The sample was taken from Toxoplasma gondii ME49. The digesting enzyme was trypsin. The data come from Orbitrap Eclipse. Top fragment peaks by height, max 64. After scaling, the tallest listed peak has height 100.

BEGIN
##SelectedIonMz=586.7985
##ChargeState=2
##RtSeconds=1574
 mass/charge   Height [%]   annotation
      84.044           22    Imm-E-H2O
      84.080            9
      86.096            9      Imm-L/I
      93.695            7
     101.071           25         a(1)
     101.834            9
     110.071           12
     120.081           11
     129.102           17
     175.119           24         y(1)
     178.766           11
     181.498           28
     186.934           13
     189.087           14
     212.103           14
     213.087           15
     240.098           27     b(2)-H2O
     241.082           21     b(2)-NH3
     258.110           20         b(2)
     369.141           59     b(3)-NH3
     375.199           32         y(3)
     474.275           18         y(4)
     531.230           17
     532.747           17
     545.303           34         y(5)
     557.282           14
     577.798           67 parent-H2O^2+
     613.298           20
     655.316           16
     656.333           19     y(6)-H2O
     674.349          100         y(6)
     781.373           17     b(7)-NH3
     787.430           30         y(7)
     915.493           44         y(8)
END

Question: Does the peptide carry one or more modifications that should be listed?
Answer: No reportable modification.

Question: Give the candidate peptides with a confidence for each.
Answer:
1) QEQIEAVAER (99%)

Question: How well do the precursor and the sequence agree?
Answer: Since the calculated m/z is 586.7989, the error works out to -0.7 ppm.